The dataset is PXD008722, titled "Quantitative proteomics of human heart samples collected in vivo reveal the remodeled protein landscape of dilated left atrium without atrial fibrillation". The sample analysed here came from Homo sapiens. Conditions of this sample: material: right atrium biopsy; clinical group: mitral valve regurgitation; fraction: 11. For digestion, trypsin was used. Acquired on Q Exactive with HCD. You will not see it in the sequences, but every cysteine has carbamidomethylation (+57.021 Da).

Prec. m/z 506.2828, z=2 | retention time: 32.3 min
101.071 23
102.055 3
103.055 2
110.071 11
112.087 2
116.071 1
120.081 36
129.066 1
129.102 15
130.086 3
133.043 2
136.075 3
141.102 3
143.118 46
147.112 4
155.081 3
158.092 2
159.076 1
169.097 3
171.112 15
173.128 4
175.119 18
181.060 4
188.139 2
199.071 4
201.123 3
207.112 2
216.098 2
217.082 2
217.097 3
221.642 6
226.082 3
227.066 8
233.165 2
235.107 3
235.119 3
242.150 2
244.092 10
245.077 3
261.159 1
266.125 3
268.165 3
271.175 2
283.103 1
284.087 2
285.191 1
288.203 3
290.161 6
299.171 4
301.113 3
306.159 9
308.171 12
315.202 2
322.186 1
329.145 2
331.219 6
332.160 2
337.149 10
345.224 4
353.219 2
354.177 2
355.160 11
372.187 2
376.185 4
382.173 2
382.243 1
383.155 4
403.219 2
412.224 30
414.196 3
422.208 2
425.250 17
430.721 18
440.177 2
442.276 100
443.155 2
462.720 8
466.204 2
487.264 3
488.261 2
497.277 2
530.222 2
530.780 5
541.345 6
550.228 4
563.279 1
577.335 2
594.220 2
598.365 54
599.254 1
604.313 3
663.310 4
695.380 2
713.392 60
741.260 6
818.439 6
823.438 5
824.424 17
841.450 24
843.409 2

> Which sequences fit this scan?
GLQN[+0.9840]GVPGLR
Probability: 0.99
Other candidates: -

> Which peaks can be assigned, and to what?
{"y4": 442.276, "y7": 713.392, "y6": 598.365, "a2": 143.118, "y8": 841.450, "imm Q": 101.071, "y1": 175.119, "y8-NH3": 824.424, "y4-NH3": 425.250, "b2": 171.112, "int. QN[+0.9840]": 244.092, "y5": 541.345, "y3": 345.224, "b3": 299.171, "int. PG": 155.081, "int. QN[+0.9840]G": 301.113, "b4": 414.196, "int. PGL": 268.165, "y2": 288.203, "y1-NH3": 158.092, "parent-H2O^2": 497.277, "int. LQ": 242.150, "imm R-NH3": 112.087, "y5^2": 271.175, "int. QN[+0.9840]-CO": 216.098}

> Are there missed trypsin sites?
None were missed.

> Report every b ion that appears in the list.
b2, b3 and b4.

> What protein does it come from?
L-2-hydroxyglutarate dehydrogenase, mitochondrial (L2HGDH, Q9H9P8), residues 156 to 165.

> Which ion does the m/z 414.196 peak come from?
m/z 414.196 is due to b4, that is, the first 4 residues (GLQN), charge 1+.